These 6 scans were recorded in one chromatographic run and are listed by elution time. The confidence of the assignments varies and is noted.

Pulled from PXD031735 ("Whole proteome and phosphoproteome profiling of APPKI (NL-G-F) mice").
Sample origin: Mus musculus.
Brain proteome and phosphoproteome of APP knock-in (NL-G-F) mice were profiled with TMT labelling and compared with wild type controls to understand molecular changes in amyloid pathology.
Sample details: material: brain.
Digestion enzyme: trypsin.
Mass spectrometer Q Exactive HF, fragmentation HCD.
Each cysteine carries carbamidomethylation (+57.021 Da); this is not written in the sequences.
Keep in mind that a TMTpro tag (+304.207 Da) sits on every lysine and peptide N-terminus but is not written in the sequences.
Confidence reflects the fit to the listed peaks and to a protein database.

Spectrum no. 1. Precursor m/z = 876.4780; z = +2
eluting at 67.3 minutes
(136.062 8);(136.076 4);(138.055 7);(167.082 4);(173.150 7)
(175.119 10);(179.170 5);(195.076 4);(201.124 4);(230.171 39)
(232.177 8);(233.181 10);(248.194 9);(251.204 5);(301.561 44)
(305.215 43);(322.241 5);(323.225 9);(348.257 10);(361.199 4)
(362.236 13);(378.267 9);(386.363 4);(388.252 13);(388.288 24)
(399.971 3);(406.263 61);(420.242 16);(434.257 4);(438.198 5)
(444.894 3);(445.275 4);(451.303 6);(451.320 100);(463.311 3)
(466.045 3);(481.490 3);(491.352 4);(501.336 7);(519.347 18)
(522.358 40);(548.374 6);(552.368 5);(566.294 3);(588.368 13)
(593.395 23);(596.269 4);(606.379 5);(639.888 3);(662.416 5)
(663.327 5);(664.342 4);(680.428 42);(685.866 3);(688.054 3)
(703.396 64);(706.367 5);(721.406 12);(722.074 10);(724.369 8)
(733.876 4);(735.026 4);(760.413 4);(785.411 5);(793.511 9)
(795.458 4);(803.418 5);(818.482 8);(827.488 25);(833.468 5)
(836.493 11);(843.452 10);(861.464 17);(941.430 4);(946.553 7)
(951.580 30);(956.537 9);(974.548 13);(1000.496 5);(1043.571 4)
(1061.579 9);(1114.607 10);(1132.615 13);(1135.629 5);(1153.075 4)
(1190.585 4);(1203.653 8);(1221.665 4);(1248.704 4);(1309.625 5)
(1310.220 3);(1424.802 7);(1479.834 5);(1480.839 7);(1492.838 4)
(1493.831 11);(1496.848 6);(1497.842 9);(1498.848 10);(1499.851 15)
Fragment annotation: {"451.320": "y(1)", "703.396": "b(4)-H3PO4", "406.263": "b(1)", "305.215": "whole tag", "680.428": "y(4)", "522.358": "y(2)", "951.580": "y(7)", "827.488": "p-H3PO4 2+", "593.395": "y(3)", "519.347": "b(2)", "861.464": "b(6)-H3PO4", "974.548": "b(7)-H3PO4", "1132.615": "b(9)-H3PO4", "388.252": "y(5)-H2O 2+", "588.368": "b(3)-H3PO4", "1061.579": "b(8)-H3PO4", "793.511": "y(5)", "378.267": "a(1)", "1203.653": "b(10)-H3PO4", "501.336": "b(2)-H2O", "1135.629": "y(9)-H3PO4", "662.416": "y(4)-H2O", "760.413": "b(5)-H3PO4", "491.352": "a(2)", "941.430": "b(6)-H2O", "1248.704": "y(10)-H3PO4", "201.124": "int. IS"}
Proposed peptide: TIS[+79.9663]DGTISAAK
Estimated confidence: high, 90%
Alternatives: TISDGT[+79.9663]ISAAK - very low, 5%
Too few site-determining ions to place the modification firmly.
Source protein: Formin-binding protein 1-like (Fnbp1l, Q8K012); Protein's organism: Mus musculus; Precursor neutral mass: 1750.941 Da

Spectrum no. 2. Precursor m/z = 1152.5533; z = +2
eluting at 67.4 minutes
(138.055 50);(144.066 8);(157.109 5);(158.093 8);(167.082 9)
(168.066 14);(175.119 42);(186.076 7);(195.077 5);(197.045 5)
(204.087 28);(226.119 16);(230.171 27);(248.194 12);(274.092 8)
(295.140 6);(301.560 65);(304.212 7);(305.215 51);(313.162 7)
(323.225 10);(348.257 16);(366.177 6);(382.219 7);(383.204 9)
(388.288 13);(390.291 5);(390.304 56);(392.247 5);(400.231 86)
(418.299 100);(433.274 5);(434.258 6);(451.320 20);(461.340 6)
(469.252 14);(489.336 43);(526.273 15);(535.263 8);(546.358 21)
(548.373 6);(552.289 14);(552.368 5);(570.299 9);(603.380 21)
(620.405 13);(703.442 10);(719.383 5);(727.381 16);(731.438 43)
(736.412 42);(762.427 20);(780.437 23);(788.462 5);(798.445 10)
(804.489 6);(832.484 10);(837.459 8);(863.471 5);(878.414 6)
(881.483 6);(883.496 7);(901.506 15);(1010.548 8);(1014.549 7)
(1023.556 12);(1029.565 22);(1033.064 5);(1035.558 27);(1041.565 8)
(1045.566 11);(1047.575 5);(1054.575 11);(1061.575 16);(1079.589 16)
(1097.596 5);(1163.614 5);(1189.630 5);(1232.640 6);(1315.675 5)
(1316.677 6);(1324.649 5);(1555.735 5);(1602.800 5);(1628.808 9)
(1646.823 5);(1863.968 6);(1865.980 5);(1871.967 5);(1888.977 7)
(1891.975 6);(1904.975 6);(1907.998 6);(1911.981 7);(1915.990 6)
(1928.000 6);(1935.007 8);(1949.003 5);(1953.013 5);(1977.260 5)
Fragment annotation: {"418.299": "b(1)", "400.231": "y(3)", "390.304": "a(1)", "305.215": "whole tag", "731.438": "b(5)", "489.336": "b(2)", "175.119": "y(1)", "780.437": "y(7)-H3PO4", "1029.565": "b(8)-H3PO4", "546.358": "b(3)", "603.380": "b(4)", "1079.589": "y(10)-H3PO4", "901.506": "b(7)-H3PO4", "469.252": "y(4)-H3PO4", "832.484": "b(6)", "703.442": "a(5)", "383.204": "y(3)-NH3", "570.299": "y(5)-H3PO4", "158.093": "y(1)-NH3", "382.219": "y(3)-H2O", "878.414": "y(7)", "461.340": "a(2)", "881.483": "y(8)-H3PO4", "804.489": "a(6)", "157.109": "y(1)-H2O"}
Proposed peptide: LAGGQTS[+79.9663]QPTTPLTS[+79.9663]PQR
Estimated confidence: moderate, 80%
Alternatives: LAGGQTSQPT[+79.9663]TPLTS[+79.9663]PQR - very low, 15%
Too few site-determining ions to place the modification firmly.
Precursor neutral mass: 2303.092 Da

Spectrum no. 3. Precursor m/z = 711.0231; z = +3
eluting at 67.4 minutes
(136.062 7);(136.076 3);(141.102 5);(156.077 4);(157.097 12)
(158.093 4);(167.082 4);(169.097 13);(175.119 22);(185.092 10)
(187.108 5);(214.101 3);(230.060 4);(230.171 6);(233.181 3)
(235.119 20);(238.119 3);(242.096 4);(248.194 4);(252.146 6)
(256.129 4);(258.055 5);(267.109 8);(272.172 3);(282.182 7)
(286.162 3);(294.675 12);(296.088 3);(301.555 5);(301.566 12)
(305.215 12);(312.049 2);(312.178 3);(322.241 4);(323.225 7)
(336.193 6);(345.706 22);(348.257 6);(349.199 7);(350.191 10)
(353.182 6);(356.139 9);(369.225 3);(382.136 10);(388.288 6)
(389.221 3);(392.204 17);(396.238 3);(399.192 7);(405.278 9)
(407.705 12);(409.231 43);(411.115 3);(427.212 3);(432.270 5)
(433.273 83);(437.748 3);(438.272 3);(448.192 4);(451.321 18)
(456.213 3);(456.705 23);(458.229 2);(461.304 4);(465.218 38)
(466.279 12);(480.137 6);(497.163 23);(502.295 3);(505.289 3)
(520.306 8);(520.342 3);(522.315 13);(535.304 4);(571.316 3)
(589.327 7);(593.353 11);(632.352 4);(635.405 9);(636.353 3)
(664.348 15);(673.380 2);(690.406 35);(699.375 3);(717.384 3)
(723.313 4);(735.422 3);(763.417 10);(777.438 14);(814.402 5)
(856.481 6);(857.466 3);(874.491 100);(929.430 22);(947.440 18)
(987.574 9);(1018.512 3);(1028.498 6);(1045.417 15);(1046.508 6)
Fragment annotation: {"874.491": "y(8)", "433.273": "b(1)", "409.231": "y(3)", "690.406": "y(6)", "345.706": "y(6) 2+", "175.119": "y(1)", "235.119": "int. PH", "947.440": "b(6)-H3PO4", "392.204": "y(3)-NH3", "1045.417": "b(6)", "777.438": "y(7)", "169.097": "int. PA", "522.315": "y(4)", "157.097": "int. PS-CO", "305.215": "whole tag", "593.353": "y(5)", "185.092": "int. PS", "405.278": "a(1)", "987.574": "y(9)", "520.306": "b(2)", "282.182": "int. PAL", "589.327": "b(3)-H3PO4", "856.481": "y(8)-H2O", "1046.508": "b(7)-H3PO4", "353.182": "int. PSPA", "141.102": "int. PA-CO", "158.093": "y(1)-NH3", "167.082": "int. PS-H2O", "256.129": "int. SPA", "857.466": "y(8)-NH3", "437.748": "y(8) 2+", "312.178": "y(2)", "717.384": "b(4)-H3PO4", "505.289": "y(4)-NH3", "502.295": "b(2)-H2O", "238.119": "int. SPA-H2O", "389.221": "y(7) 2+", "673.380": "y(6)-NH3"}
Proposed peptide: QSS[+79.9663]QDDVLPSPALPHR
Estimated confidence: high, 95%
Source protein: Voltage-dependent L-type calcium channel subunit alpha-1D (Cacna1d, Q99246); Protein's organism: Mus musculus; Precursor neutral mass: 2130.047 Da

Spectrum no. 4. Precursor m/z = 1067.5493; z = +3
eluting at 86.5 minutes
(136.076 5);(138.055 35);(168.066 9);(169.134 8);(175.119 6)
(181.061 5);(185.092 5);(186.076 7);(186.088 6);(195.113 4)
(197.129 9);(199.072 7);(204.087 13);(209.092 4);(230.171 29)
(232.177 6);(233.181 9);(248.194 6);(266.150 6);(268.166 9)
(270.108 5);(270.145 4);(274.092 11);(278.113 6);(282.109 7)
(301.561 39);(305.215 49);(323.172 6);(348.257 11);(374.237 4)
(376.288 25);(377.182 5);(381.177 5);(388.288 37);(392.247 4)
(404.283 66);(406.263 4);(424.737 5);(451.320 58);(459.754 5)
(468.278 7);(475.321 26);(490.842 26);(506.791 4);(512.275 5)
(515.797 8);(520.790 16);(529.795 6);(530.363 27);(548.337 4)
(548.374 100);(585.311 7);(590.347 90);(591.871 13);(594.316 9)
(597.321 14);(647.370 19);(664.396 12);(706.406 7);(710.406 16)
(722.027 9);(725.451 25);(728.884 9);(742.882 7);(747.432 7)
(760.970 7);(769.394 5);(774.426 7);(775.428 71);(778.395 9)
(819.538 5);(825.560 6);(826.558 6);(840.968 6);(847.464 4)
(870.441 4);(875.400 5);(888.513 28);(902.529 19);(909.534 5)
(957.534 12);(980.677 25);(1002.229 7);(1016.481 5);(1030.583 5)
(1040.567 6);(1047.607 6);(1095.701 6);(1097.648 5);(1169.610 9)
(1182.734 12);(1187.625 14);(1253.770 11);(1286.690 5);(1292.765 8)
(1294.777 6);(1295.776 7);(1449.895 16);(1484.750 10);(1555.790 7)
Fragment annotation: {"548.374": "y(2)", "590.347": "b(3)", "775.428": "b(5)", "404.283": "b(1)", "451.320": "y(1)", "305.215": "whole tag", "888.513": "b(6)", "530.363": "y(2)-H2O", "490.842": "y(3) 2+", "475.321": "b(2)", "980.677": "y(3)", "376.288": "a(1)", "725.451": "y(8) 2+", "902.529": "int. PVASDK", "647.370": "b(4)", "1449.895": "y(8)", "1187.625": "b(9)-H3PO4", "591.871": "y(5) 2+", "1182.734": "y(5)", "957.534": "b(7)-H3PO4", "1253.770": "y(6)", "197.129": "int. PV", "268.166": "int. APV", "169.134": "int. PV-CO", "747.432": "a(5)", "760.970": "y(9) 2+", "706.406": "int. ASDK", "186.088": "int. GQ", "1095.701": "y(4)", "1286.690": "b(10)-H3PO4", "909.534": "y(12)-H3PO4 2+", "548.337": "int. DK"}
Proposed peptide: VADGQIS[+79.9663]TEVS[+79.9663]EAPVASDKPK
Estimated confidence: moderate, 70%
Alternatives: VADGQIST[+79.9663]EVS[+79.9663]EAPVASDKPK - very low, 25%
Too few site-determining ions to place the modification firmly.
Precursor neutral mass: 3199.626 Da

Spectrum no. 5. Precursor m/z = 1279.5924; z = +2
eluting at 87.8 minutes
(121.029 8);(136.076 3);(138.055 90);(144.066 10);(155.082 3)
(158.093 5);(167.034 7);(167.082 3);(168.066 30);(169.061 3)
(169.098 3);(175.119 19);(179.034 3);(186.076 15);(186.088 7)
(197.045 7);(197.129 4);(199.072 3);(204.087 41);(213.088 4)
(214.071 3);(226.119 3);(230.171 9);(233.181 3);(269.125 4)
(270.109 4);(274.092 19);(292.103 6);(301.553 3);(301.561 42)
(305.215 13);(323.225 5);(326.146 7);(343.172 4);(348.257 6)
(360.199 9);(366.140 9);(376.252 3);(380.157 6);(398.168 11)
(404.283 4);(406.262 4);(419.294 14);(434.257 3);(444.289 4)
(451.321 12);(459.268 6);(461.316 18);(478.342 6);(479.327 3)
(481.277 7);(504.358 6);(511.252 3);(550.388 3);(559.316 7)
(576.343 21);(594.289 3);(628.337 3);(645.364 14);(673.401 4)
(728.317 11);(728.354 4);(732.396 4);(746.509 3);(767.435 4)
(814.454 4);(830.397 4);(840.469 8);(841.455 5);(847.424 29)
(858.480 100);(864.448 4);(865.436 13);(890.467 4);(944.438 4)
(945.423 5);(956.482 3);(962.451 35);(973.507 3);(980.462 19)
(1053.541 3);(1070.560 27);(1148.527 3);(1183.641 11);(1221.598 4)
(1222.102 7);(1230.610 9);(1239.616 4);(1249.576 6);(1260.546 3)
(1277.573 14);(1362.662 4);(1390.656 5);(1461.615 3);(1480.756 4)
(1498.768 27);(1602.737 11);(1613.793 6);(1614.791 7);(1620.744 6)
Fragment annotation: {"858.480": "y(8)", "962.451": "b(6)-H3PO4", "847.424": "b(5)-H3PO4", "1498.768": "y(13)", "1070.560": "y(10)", "576.343": "b(2)", "175.119": "y(1)", "461.316": "b(1)", "1277.573": "b(8)-H3PO4", "645.364": "b(3)-H3PO4", "305.215": "whole tag", "398.168": "int. PDGQ", "1602.737": "b(11)-H3PO4", "1183.641": "y(11)", "1230.610": "p-H3PO4 2+", "360.199": "y(3)", "840.469": "y(8)-H2O", "186.088": "int. GQ", "559.316": "b(2)-NH3", "1614.791": "y(14) isotope", "459.268": "y(4)", "1613.793": "y(14)", "841.455": "y(8)-NH3", "1390.656": "b(9)-H3PO4", "158.093": "y(1)-NH3", "343.172": "y(3)-NH3", "673.401": "y(6)", "213.088": "int. PD", "732.396": "b(4)-H3PO4", "270.109": "int. PDG", "1480.756": "y(13)-H2O", "1053.541": "y(10)-NH3", "956.482": "y(9)-NH3", "511.252": "int. PDGQI", "1148.527": "b(7)-H3PO4", "973.507": "y(9)"}
Proposed peptide: RDS[+79.9663]SDDWEIPDGQITVGQR
Estimated confidence: moderate, 65%
Alternatives: RDSS[+79.9663]DDWEIPDGQITVGQR - very low, 30%
Too few site-determining ions to place the modification firmly.
Source protein: Serine/threonine-protein kinase B-raf (Braf, P28028); Protein's organism: Mus musculus; Precursor neutral mass: 2557.170 Da

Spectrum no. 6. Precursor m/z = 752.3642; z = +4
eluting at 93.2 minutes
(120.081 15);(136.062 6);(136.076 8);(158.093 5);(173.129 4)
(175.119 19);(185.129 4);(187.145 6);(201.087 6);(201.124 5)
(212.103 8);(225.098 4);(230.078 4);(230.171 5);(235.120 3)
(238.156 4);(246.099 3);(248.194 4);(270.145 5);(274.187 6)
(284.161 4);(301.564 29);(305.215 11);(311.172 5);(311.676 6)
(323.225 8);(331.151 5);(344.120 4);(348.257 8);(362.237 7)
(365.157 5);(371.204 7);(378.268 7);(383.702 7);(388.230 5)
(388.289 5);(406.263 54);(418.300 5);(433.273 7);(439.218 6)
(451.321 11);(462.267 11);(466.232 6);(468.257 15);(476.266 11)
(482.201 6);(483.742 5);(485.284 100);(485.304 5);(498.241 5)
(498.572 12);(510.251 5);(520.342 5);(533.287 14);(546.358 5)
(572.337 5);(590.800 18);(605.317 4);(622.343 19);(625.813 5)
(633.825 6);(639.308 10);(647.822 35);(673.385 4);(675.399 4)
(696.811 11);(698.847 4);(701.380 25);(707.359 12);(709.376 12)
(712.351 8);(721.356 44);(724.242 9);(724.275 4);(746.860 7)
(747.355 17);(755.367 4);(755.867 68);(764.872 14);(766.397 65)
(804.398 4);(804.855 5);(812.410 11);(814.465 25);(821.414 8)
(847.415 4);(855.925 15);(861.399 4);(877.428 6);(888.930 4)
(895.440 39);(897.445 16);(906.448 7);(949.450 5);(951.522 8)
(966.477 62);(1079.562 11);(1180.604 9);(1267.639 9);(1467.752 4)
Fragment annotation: {"485.284": "y(4)", "766.397": "y(7)", "966.477": "y(9)", "406.263": "b(1)", "721.356": "b(10)-H3PO4 2+", "895.440": "y(8)", "647.822": "b(9)-H3PO4 2+", "701.380": "b(4)-H3PO4", "814.465": "b(5)-H3PO4", "175.119": "y(1)", "622.343": "y(5)", "120.081": "imm. F", "855.925": "y(16)-H2O 2+", "468.257": "y(4)-NH3", "533.287": "b(7)-H3PO4 2+", "764.872": "b(11)-H3PO4 2+", "709.376": "y(6)", "305.215": "whole tag", "696.811": "b(9) 2+", "476.266": "b(6)-H3PO4 2+", "1079.562": "y(10)", "1267.639": "y(12)", "1180.604": "y(11)", "212.103": "int. PN", "821.414": "b(12)-H3PO4 2+", "951.522": "b(6)-H3PO4", "383.702": "y(7) 2+", "378.268": "a(1)", "371.204": "y(3)-NH3", "877.428": "y(8)-H2O", "274.187": "y(2)", "311.676": "y(5) 2+", "439.218": "y(8)-H2O 2+", "201.087": "int. AE", "201.124": "int. SL", "483.742": "y(9) 2+", "388.230": "y(3)", "158.093": "y(1)-NH3", "804.855": "b(11)-H2O 2+", "572.337": "b(3)-H3PO4", "311.172": "int. PNV", "949.450": "y(9)-NH3", "485.304": "b(2)-H2O", "625.813": "y(12)-NH3 2+", "173.129": "int. SL-CO", "861.399": "b(12)-H2O 2+", "230.078": "int. ND", "225.098": "int. SH", "1467.752": "y(14)", "185.129": "int. IA", "605.317": "y(5)-NH3", "344.120": "int. NDN", "235.120": "int. HP"}
Proposed peptide: TPS[+79.9663]ELHNDNFSLSTIAEGSHPNVR
Estimated confidence: high, 95%
Source protein: Chondroitin sulfate proteoglycan 5 (Cspg5, Q71M36); Protein's organism: Mus musculus; Precursor neutral mass: 3005.428 Da